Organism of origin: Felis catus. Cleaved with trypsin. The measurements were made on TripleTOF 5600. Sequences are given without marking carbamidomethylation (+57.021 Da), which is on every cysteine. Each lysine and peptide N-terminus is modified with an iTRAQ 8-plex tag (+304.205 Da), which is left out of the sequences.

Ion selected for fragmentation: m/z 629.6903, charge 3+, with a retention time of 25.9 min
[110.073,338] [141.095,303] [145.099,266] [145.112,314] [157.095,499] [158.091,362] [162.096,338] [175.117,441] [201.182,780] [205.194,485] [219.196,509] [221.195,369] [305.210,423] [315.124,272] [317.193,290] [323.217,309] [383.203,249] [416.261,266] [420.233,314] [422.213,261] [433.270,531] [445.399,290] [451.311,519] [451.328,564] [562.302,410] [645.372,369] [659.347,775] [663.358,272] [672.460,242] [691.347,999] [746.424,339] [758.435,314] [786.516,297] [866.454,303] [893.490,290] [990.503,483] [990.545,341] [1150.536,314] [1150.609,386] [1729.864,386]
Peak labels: 158.091 y1-NH3, 645.372 y6, 746.424 y7, 893.490 y8, 990.545 y9
Peptide call: KCPFTGNVSIR, 0.90
Molecular formula: C69[13C]14H139N23[15N]2O22S | Calculated mass: 1886.0658 Da | Precursor error: -8.8 ppm | From protein: Small ribosomal subunit protein uS17 (RPS11, A0ABI8AH44) | Protein positions: 118-128 | Taxon: Felis catus | Measured neutral mass: 1886.049 Da | Stretches of unproven order: K1-C2, G6-R11